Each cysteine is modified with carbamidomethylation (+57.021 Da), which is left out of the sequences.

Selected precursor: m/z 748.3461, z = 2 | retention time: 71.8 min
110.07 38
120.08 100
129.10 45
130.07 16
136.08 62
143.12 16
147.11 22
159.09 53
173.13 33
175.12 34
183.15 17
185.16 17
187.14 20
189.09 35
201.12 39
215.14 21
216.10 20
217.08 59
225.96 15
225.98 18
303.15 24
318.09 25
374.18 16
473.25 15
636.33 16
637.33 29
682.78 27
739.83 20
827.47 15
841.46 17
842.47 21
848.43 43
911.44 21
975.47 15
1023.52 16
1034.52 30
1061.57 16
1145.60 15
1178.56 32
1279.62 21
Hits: {"SETGSWVFEVAHF": 0.99}
Precursor mass error: -0.2 ppm | Bond coverage: 7 of 12 | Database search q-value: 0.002 | Observed mass: 1494.678 Da | Stretches of unproven order: S1-E2, G4-S5, V7-E9, H12-F13
Explained peaks:
110.07	H immonium
120.08	F immonium
159.09	W immonium
189.09	a2
217.08	b2
303.15	y2
374.18	y3
473.25	y4
739.83	prec-NH3 2+
848.43	y7
1034.52	y8
1178.56	y10
1279.62	y11

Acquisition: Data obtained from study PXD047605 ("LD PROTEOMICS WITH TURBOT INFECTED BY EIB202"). The sample was prepared from Scophthalmus maximus. Recorded for this sample: material: liver lipid droplets; time: 48 hours post-injection; treatment: PBS injection (control). Peptides were produced with trypsin as the protease. The spectra come from Q Exactive HF, and fragmentation was by HCD.